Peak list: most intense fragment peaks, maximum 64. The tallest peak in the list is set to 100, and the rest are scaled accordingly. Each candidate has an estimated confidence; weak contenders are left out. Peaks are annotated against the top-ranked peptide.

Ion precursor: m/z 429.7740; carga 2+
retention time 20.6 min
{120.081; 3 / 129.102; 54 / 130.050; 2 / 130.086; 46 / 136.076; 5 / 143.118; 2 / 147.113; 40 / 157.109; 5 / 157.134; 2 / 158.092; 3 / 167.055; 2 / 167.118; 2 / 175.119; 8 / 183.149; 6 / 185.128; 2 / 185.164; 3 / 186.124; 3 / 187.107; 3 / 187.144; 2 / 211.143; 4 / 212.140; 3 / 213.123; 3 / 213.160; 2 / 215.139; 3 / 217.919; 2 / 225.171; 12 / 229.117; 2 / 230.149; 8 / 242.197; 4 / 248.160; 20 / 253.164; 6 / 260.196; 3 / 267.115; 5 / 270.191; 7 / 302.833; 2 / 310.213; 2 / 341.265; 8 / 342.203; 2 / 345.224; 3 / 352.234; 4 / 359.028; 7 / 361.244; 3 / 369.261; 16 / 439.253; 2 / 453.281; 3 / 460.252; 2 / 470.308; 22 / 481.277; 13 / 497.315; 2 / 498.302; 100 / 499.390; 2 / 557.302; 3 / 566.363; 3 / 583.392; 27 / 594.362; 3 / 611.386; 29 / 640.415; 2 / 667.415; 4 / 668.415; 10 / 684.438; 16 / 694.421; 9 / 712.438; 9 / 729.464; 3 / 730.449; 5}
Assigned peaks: 147.113 y1, 248.160 y2, 361.244 y3, 270.191 b2, 369.261 b3, 498.302 b4, 611.386 b5, 712.438 b6, 129.102 y1-H2O, 130.086 y1-NH3, 230.149 y2-H2O, 253.164 b2-NH3, 352.234 b3-NH3, 481.277 b4-NH3, 594.362 b5-NH3, 694.421 b6-H2O, 242.197 a2, 341.265 a3, 470.308 a4, 583.392 a5, 684.438 a6, 185.164 internal-IV-CO, 187.144 internal-LT-CO, 213.160 internal-IV, 215.139 internal-LT, 229.117 internal-VE, 342.203 internal-IVE
Peptide candidates:
1. RIVELTK (firm, 99%)
Chemical formula: C38H71N11O11
Calculated mass: 857.5335 Da
Source protein: Dihydroxy-acid dehydratase (ilvD, B4F1U3)
Protein positions: 238-244
Organism: Proteus mirabilis
Order not fixed by the main ion series: R1-I2

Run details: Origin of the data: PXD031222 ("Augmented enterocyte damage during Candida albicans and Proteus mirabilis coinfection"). Species in the dataset: Candida albicans and Proteus mirabilis HI4320. The sample: strain: HI4320; medium: KBM cell culture medium; treatment: none (unconditioned medium); time: 5 h. The enzyme used for digestion was trypsin. Instrument = Q Exactive HF.